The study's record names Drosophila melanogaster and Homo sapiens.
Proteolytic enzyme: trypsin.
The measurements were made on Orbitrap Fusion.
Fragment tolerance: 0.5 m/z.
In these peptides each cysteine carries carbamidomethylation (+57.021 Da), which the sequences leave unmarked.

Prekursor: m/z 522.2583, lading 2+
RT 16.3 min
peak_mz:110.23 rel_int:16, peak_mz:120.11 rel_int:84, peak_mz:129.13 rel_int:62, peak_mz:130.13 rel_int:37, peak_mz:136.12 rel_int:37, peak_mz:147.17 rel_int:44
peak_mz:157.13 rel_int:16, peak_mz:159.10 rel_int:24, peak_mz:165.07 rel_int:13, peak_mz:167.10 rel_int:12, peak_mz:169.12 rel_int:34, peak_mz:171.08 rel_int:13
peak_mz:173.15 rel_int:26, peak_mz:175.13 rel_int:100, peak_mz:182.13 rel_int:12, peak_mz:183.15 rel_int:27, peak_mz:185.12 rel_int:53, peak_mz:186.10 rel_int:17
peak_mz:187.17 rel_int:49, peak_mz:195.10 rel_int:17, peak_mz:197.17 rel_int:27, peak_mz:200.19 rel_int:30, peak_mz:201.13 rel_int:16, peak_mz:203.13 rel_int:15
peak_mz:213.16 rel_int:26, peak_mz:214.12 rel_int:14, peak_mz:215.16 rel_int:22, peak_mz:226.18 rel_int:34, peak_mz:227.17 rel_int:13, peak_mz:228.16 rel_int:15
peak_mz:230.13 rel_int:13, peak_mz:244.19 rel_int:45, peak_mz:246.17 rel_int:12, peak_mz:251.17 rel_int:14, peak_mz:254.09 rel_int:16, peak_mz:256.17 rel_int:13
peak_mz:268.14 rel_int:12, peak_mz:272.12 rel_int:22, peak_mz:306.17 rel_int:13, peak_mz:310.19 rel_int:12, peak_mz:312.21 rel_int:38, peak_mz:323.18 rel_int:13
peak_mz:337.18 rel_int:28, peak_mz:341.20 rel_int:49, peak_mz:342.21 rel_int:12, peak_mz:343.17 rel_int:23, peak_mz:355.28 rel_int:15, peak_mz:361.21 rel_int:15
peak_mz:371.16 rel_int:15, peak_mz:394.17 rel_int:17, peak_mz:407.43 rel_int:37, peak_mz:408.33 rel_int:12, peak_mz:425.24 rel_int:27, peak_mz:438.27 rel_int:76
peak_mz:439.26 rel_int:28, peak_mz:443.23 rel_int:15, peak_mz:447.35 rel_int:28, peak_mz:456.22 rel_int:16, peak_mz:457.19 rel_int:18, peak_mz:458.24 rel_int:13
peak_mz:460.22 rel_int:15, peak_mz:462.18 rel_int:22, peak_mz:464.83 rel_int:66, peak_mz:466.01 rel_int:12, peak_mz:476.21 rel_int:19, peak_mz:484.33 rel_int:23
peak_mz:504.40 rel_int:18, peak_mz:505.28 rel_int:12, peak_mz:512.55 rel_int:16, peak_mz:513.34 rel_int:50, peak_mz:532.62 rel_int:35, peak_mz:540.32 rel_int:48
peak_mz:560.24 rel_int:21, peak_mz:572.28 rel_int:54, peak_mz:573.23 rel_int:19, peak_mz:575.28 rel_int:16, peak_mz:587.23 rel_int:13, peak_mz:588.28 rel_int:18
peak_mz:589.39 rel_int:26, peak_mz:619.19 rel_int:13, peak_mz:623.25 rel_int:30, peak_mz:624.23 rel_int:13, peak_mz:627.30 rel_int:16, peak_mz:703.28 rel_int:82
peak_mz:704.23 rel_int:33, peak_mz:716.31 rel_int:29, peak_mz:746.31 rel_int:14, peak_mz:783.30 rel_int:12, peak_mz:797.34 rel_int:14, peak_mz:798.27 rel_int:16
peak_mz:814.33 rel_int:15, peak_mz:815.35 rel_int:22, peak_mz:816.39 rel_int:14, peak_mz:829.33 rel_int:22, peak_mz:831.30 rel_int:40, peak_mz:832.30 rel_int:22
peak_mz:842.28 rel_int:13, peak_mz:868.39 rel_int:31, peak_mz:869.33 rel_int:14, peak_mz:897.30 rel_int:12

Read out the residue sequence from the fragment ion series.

From precursor m/z 522.2583 and charge 2+, the neutral mass comes to 1042.502 Da.

y series read C-terminus first; origin at water plus a proton (19.018):
y1 175.13: +156.11 = R
y2 312.21: +137.08 = H
y3 425.24: +113.03 = L/I
y4 572.28: +147.04 = F
y5 703.28: +131.00 = M
y6 831.30: +128.02 = K/Q
From the end of the y ladder to the whole peptide (MH+): 212.21 = possibly D + P, or L/I + V (order not shown)

b series, read from the N-terminus, starting from a proton (1.007):
b2 213.16: +212.15 = possibly D + P, or L/I + V (order not shown)
b3 341.20: +128.04 = K/Q
b5 619.19: +277.99 = possibly D + Y, or F + M, or M + M(+15.99) (order not shown)
Subtracting water and the last b ion from MH+: 406.31 = a gap (residues unknown)

Combined: [gap 212.15](K/Q)MFLHR. These steps give only the mass of each gap. Any L could be I.

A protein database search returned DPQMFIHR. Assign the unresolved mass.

DP weighs 212.080, for the gap of 212.15.
Calculated mass 1042.502 Da; observed 1042.502 Da.

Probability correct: 0.99
Marked peaks:
175.13	y1
120.11	imm(F)
703.28	y5
464.83	y7^2+
572.28	y4
185.12	a2
513.34	precursor-H2O^2+
341.20	b3
831.30	y6
312.21	y2
704.23	y5 isotope
425.24	y3
213.16	b2
832.30	y6 isotope
573.23	y4 isotope
195.10	b2-H2O
110.23	imm(H)
157.13	y1-H2O
323.18	b3-H2O
619.19	b5